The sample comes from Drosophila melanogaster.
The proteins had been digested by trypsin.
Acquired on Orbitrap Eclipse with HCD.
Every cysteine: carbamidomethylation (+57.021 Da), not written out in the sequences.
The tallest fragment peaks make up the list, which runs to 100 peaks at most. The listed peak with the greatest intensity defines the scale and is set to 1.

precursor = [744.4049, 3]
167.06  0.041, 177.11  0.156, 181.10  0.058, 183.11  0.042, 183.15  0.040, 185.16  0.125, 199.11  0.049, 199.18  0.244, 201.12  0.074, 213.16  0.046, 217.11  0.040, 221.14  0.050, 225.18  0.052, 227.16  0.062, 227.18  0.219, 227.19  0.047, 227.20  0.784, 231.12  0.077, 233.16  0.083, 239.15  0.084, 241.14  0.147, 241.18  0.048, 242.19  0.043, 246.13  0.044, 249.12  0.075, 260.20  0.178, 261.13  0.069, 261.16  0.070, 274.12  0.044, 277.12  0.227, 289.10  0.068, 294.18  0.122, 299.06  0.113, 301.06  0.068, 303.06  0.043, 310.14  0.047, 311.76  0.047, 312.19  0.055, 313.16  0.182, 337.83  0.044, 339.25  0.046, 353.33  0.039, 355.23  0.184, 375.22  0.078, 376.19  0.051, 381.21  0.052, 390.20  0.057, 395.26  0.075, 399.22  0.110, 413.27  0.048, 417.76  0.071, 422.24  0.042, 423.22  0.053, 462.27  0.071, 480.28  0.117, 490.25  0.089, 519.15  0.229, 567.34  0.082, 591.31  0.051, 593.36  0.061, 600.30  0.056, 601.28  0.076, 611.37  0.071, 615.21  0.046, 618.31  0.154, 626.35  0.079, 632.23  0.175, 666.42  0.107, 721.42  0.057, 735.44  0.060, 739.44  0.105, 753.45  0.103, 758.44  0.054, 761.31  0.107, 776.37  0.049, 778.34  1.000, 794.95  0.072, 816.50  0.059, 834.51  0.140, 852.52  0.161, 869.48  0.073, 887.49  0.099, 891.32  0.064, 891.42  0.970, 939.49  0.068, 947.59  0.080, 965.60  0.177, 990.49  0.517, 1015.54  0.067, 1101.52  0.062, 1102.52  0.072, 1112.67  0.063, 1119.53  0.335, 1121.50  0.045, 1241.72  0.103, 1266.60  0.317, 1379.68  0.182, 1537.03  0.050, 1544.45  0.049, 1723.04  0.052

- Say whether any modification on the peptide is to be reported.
  Negative.

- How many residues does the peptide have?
  Its length is 19 residues.

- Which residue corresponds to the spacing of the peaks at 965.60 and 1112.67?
  Gap of 147.07 observed, consistent with residue mass 147.07 for phenylalanine (F).

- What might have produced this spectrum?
  LLQPTLSVLFEVICQDDLK, 0.99

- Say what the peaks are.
  181.10 internal PT-H2O, 183.11 internal LS-H2O, 185.16 internal VL-CO, 199.11 internal PT, 199.18 a2+, 201.12 internal LS, 213.16 internal VL, 227.18 b2+, 233.16 internal LF-CO, 242.19 y2-H2O+, 246.13 internal IC-CO, 249.12 internal FE-CO, 260.20 y2+, 261.16 internal LF, 274.12 internal IC, 277.12 internal FE, 289.10 internal CQ, 294.18 internal PTL-H2O, 312.19 internal PTL, 355.23 b3+, 375.22 y3+, 376.19 internal FEV, 390.20 internal LFE, 399.22 internal PTLS, 413.27 internal LSVL, 490.25 y4+, 519.15 internal CQDD, 600.30 y5-H2O+, 601.28 y5-NH3+, 611.37 internal PTLSVL, 618.31 y5+, 666.42 b6+, 735.44 b7-H2O+, 753.45 b7+, 761.31 y6-NH3+, 778.34 y6+, 834.51 b8-H2O+, 852.52 b8+, 891.42 y7+, 947.59 b9-H2O+, 965.60 b9+, 990.49 y8+, 1101.52 y9-H2O+, 1102.52 y9-H2O+ isotope, 1112.67 b10+, 1119.53 y9+, 1241.72 b11+, 1266.60 y10+, 1379.68 y11+

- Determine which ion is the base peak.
  m/z 778.34 represents y6+, namely the last 6 residues (CQDDLK), charge 1+.

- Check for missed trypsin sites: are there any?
  No missed sites.

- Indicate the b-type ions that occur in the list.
  b2, b3, b6, b7, b8, b9, b10 and b11.